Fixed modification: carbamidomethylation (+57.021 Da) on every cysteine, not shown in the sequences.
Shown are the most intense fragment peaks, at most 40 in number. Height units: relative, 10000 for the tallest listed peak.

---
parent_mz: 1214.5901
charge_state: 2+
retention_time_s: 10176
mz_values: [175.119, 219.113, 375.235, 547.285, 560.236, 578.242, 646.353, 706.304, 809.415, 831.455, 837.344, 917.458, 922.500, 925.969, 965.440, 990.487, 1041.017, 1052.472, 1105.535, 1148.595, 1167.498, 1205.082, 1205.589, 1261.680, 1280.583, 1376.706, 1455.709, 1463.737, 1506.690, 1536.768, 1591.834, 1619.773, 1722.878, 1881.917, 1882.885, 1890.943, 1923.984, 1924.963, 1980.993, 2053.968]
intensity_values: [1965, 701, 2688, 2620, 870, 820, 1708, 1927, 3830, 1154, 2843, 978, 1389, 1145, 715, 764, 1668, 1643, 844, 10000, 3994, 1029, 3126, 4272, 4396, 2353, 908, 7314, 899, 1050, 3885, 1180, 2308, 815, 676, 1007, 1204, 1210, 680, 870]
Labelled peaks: 175.119 -> y(1) +R, 375.235 -> y(3) +TV, 547.285 -> y(5) +GD, 646.353 -> y(6) +V, 809.415 -> y(7) +Y, 922.500 -> y(8) +I, 1148.595 -> y(10) +PE, 1261.680 -> y(11) +L, 1376.706 -> y(12) +D, 1463.737 -> y(13) +S, 1591.834 -> y(14) +K, 1722.878 -> y(15) +M, 925.969 -> y(16)++ +Q, 990.487 -> y(17)++ +E, 1041.017 -> y(18)++ +T, 1105.535 -> y(19)++ +E, 219.113 -> b(2) +AF, 578.242 -> b(5) +ETE, 706.304 -> b(6) +Q, 837.344 -> b(7) +M, 965.440 -> b(8) +K, 1052.472 -> b(9) +S, 1167.498 -> b(10) +D, 1280.583 -> b(11) +L, 1506.690 -> b(13) +PE, 1619.773 -> b(14) +I, 917.458 -> y(16)-NH3++, 560.236 -> b(5)-H2O, 1205.589 -> p-H2O++
Best match: AFETEQMKSDLPEIYVGDTVR
Match confidence: 99%
Modifications: none; Chemical formula: C106H166N26O37S; Precursor error: +1.2 ppm; Explained intensity: 87%; Bond coverage: 16 of 20; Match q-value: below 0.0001

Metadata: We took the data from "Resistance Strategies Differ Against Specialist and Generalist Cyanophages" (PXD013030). Experimental condition: organism: Synechococcus; treatment: cyanophage infection. Proteolysis: trypsin. Fragment spectra were generated by HCD and measured on Q Exactive.